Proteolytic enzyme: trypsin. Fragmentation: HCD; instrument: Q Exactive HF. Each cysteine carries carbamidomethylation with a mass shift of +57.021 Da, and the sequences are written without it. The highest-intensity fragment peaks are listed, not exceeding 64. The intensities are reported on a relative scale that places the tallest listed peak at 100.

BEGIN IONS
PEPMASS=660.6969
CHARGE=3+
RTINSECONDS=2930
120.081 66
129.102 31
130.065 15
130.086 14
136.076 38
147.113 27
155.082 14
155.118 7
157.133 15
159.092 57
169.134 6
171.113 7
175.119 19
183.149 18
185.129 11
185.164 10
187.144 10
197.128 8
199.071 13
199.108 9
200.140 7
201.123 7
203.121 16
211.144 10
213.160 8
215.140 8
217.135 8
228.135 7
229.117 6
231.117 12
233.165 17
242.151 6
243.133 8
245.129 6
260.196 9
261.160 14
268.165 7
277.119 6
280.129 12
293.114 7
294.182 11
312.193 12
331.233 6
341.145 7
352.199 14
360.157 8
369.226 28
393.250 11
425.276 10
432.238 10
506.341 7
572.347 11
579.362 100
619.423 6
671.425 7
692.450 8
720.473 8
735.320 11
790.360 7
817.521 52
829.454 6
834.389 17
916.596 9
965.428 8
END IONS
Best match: LAEEYEVMVVPTLLFVK
Reliability: 99%
Alternative assignments: -
PTMs: none
Elemental formula: C94H150N18O26S
Calculated monoisotopic mass: 1979.0689 Da
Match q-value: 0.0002
Observed mass: 1979.069 Da
Annotated peaks: immonium F = 120.081 | y1-H2O = 129.102 | y1-NH3 = 130.086 | immonium Y = 136.076 | y1 = 147.113 | a2 = 157.133 | b2 = 185.129 | y3²⁺ = 197.128 | int(PTL-H2O) = 294.182 | int(PTL) = 312.193 | int(EVM) = 360.157 | y3 = 393.250 | int(PTLL) = 425.276 | y4 = 506.341 | int(PTLLF) = 572.347 | y5 = 619.423 | y6 = 720.473 | b6 = 735.320 | y7 = 817.521 | b7 = 834.389 | y8 = 916.596 | b8 = 965.428